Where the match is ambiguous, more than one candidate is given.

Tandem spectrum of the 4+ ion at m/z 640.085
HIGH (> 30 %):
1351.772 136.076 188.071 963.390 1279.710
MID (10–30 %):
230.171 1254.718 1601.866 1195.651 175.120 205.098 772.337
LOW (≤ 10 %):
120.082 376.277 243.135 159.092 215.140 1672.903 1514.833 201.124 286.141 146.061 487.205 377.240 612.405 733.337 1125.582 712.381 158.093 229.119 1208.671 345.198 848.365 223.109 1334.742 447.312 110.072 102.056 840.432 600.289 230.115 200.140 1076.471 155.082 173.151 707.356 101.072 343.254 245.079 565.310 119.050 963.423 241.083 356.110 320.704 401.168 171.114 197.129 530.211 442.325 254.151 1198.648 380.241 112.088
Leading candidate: IEEDLGDIASYPGK(+229.16)GAFYNLR (almost certain)
PTMs: a TMT 6/10/11-plex tag on K14 | Formula: C113[13C]4H178N27[15N]O36 | Theoretical neutral mass: 2556.3063 Da | Explained intensity: 58% | Bond coverage: 13 of 20 | Taxon: Cupriavidus necator | Precursor neutral mass: 2556.311 Da
Matched peaks: y10 (1351.772); Imm-Y (136.076); cleaved tag (230.171); y9 (1254.718); y12 (1601.866); y1 (175.120); b7 (772.337); Imm-F (120.082); b2 (243.135); a2 (215.140); y13 (1672.903); y11 (1514.833); DL-CO internal (201.124); DLG internal (286.141); b4 (487.205); y5 (712.381); y1-NH3 (158.093); DL internal (229.119); y10-NH3 (1334.742); Imm-E (102.056); y7 (840.432); b5 (600.289); PG internal (155.082); ED internal (245.079); y4 (565.310); DLGD internal (401.168); LG internal (171.114); Imm-R-NH3 (112.088)

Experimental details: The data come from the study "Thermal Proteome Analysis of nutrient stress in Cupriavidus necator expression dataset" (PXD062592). The sample comes from Cupriavidus necator H16. Proteins were subjected to digestion with trypsin. Data were collected on Q Exactive. Fragment peaks have been charge-reduced to 1+ wherever their charge could be determined.